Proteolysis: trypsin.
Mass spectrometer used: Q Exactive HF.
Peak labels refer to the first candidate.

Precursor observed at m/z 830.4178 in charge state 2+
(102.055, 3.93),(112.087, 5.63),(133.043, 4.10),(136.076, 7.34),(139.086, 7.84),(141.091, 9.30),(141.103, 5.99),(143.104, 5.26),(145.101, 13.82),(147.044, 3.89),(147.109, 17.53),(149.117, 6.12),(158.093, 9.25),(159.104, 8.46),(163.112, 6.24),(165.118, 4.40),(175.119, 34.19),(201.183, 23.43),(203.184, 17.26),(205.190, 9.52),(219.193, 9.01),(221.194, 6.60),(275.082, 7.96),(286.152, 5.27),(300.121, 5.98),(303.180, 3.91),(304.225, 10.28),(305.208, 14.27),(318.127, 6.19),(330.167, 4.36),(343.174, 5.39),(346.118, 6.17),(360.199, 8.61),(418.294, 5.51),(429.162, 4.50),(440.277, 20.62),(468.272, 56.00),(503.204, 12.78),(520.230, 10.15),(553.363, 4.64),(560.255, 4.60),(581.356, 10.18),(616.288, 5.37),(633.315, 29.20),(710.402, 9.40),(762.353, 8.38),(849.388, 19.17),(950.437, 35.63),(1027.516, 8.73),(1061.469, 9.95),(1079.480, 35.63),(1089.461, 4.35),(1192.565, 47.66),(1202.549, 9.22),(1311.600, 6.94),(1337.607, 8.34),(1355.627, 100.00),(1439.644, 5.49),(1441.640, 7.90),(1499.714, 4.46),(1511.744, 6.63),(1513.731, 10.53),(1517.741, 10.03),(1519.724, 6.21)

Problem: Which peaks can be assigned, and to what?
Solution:
m/z 102.055: E immonium
m/z 112.087: R-NH3 immonium
m/z 133.043: C(cam) immonium
m/z 136.076: Y immonium
m/z 158.093: y1-NH3
m/z 175.119: y1
m/z 275.082: internal C[+57.0215]GG
m/z 286.152: y3-NH3
m/z 300.121: internal ETS-H2O
m/z 303.180: y3
m/z 318.127: internal ETS
m/z 330.167: internal SEL
m/z 343.174: y4-NH3
m/z 346.118: internal C[+57.0215]GGA
m/z 360.199: y4
m/z 440.277: a1
m/z 468.272: b1
m/z 503.204: y5-NH3
m/z 520.230: y5
m/z 553.363: a2
m/z 581.356: b2
m/z 616.288: y6-NH3
m/z 633.315: y6
m/z 710.402: b3
m/z 762.353: y7
m/z 849.388: y8
m/z 950.437: y9
m/z 1027.516: b6
m/z 1061.469: y10-H2O
m/z 1079.480: y10
m/z 1192.565: y11

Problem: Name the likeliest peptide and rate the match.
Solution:
1) [+304.2054]-YIETSELC[+57.0215]GGAR (prob. 99%)